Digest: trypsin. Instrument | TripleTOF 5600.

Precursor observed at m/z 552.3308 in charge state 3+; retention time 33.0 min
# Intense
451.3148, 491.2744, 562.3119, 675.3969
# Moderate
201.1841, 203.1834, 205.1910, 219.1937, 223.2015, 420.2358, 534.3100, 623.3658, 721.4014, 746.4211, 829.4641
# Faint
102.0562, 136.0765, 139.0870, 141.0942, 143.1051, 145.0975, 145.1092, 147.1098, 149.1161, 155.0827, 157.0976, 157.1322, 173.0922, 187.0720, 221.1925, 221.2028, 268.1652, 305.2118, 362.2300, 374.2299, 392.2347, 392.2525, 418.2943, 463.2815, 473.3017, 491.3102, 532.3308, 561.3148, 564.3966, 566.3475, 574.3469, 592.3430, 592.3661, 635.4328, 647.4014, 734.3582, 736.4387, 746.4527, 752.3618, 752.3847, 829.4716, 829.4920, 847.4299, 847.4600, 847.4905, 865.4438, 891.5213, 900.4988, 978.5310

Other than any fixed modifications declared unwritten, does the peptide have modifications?
The answer is yes: an iTRAQ 8-plex tag on the N-terminus and an iTRAQ 8-plex tag on K10.

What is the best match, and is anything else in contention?
[iTRAQ8plex]-SVTELGEALK[iTRAQ8plex] - 99%

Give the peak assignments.
y1 (451.3148), y9-H2O^2 (623.3658), b4 (721.4014), y2 (564.3966), cleaved tag (305.2118), b3-H2O (574.3469), y4-NH3^2 (374.2299), b2 (491.3102), b6 (891.5213), y3 (635.4328), b1 (392.2525), b2-H2O (473.3017), b3 (592.3661)

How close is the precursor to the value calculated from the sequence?
Calculation gives m/z 552.3327, hence an error of -3.4 ppm.

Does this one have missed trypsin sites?
No missed cleavages.